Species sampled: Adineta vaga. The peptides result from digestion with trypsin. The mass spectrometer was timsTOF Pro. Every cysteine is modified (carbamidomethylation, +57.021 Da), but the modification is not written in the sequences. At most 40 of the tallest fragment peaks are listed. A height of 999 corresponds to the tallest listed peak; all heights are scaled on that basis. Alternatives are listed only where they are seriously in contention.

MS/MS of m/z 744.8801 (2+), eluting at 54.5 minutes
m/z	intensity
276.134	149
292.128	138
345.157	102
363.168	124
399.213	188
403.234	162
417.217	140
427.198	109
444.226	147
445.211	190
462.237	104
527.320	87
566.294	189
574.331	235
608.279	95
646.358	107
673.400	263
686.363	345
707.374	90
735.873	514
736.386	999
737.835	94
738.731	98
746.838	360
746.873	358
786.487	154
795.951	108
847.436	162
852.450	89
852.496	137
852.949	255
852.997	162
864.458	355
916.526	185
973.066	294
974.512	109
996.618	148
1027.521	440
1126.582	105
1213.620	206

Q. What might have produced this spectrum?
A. QFSVYQGLYNAAK, 0.99

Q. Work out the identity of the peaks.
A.
| m/z | ion |
|---|---|
| 276.134 | b2 |
| 292.128 | int(YQ) |
| 345.157 | b3-H2O |
| 363.168 | b3 |
| 403.234 | y4 |
| 444.226 | b4-H2O |
| 445.211 | b4-NH3 |
| 462.237 | b4 |
| 566.294 | y5 |
| 608.279 | b5-NH3 |
| 735.873 | prec-H2O^2 |
| 736.386 | y7 |
| 847.436 | y8-NH3 |
| 864.458 | y8 |
| 1027.521 | y9 |
| 1126.582 | y10 |
| 1213.620 | y11 |